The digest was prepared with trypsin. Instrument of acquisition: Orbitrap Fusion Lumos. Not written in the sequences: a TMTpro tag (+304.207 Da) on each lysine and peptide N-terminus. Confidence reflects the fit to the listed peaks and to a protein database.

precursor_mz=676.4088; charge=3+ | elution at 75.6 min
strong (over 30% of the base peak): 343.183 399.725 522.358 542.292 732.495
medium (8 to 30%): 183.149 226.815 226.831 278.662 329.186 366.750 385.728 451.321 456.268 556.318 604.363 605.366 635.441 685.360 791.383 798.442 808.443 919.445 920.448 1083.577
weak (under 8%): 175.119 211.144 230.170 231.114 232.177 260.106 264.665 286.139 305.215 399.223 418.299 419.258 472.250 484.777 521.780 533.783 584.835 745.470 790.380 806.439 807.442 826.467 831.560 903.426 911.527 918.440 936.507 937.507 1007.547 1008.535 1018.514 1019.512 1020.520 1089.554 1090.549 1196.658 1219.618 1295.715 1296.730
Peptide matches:
1) NHEIIGDIVPLAK (0.99)
PTMs: only the fixed ones
Chemical formula: C80[13C]14H157N19[15N]4O25
Error: -1.3 ppm
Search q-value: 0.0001
Neutral mass: 2026.205 Da
Peaks accounted for:
  183.149 PL-CO internal
  211.144 PL internal
  278.662 b2 2+
  286.139 IGD internal
  305.215 cleaved tag
  343.183 b3 2+
  366.750 y4 2+
  399.223 IIGD internal
  399.725 b4 2+
  419.258 b1
  451.321 y1
  456.268 b5 2+
  484.777 b6 2+
  522.358 y2
  533.783 b7-NH3 2+
  542.292 b7 2+
  556.318 b2
  635.441 y3
  685.360 b3
  732.495 y4
  798.442 b4
  831.560 y5
  911.527 b5
  1083.577 b7
  1196.658 b8